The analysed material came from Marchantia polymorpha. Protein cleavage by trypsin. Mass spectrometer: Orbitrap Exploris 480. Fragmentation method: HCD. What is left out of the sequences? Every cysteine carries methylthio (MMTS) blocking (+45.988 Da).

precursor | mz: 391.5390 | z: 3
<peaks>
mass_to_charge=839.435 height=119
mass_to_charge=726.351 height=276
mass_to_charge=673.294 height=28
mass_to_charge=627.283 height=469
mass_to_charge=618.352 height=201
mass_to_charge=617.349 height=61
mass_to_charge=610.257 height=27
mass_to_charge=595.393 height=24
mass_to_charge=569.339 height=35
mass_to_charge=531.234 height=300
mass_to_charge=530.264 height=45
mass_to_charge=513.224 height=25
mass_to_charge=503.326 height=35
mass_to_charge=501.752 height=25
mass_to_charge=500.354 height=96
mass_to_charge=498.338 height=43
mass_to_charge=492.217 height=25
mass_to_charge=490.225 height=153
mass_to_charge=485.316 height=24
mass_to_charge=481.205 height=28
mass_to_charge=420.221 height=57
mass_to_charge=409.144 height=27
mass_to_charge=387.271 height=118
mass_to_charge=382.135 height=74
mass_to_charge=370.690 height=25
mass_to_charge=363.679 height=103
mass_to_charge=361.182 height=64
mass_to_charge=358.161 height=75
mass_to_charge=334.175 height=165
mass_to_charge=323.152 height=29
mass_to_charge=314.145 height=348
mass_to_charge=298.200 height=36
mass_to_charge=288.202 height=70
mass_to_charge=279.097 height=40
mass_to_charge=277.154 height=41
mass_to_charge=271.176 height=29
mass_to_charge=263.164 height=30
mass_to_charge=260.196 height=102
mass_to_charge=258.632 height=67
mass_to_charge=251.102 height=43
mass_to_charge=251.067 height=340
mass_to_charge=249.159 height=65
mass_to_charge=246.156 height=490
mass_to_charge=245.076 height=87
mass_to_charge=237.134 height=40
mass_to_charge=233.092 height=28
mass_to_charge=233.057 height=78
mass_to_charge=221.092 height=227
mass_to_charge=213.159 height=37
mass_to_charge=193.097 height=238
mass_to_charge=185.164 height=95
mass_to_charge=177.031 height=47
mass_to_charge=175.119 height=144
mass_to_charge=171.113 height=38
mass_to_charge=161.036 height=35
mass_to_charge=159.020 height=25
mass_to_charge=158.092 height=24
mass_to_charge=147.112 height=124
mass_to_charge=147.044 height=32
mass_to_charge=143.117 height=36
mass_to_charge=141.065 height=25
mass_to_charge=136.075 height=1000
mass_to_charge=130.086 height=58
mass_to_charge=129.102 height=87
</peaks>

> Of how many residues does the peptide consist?
10 amino acid residues.

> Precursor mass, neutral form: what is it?
Taking the proton mass 1.00728 off the m/z and then multiplying by 3 gives 1171.595 Da.

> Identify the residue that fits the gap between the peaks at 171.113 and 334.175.
The observed gap, 163.062, agrees with the residue mass of tyrosine (Y), 163.063.

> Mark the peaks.
136.08 -> imm(Y), 143.12 -> a2, 158.09 -> y1-NH3, 171.11 -> b2, 175.12 -> y1, 185.16 -> LV-CO internal, 193.10 -> GY-CO internal, 213.16 -> LV internal, 221.09 -> GY internal, 237.13 -> VH internal, 245.08 -> ED internal, 246.16 -> y2, 249.16 -> YL-CO internal, 277.15 -> YL internal, 314.15 -> y5 2+, 334.18 -> b3, 361.18 -> y3, 363.68 -> y6 2+, 382.14 -> HED internal, 420.22 -> y7 2+, 481.21 -> VHED internal, 490.23 -> y4, 501.75 -> y8 2+, 530.26 -> y9 2+, 610.26 -> y5-NH3, 627.28 -> y5, 726.35 -> y6, 839.44 -> y7

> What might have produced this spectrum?
IGYLVHEDAR (prob. 0.99)

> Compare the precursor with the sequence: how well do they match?
We calculate m/z 391.5401, so the error is -2.9 ppm.

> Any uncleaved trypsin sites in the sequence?
None present.